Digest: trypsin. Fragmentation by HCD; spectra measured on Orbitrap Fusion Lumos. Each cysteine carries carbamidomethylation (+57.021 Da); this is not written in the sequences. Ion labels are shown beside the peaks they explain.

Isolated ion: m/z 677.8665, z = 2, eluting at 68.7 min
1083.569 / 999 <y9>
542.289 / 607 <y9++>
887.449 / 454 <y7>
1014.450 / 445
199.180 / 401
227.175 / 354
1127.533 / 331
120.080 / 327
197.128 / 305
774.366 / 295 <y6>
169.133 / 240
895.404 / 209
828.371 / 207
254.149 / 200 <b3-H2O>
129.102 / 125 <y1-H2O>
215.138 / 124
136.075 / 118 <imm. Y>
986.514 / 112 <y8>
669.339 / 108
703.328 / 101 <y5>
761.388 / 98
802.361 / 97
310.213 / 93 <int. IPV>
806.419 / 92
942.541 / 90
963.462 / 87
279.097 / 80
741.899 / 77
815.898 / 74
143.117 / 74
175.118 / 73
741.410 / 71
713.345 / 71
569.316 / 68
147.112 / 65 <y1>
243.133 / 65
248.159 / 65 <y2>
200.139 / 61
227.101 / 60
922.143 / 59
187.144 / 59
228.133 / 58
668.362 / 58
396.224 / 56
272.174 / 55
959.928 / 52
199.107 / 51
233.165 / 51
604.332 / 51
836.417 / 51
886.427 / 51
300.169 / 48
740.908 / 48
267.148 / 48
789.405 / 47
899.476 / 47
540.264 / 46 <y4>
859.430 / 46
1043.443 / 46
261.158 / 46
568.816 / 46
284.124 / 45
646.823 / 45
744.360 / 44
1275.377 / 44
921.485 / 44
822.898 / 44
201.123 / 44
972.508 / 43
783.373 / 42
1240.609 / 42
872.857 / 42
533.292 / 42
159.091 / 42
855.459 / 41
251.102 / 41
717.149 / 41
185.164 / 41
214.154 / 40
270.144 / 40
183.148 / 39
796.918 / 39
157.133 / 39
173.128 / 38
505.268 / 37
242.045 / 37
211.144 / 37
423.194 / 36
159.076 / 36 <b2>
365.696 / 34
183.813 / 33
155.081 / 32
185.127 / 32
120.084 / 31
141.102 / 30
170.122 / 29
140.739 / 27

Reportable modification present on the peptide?
The answer is no.

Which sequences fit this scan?
ASIPVIAYYETK
Confidence in the match: 99%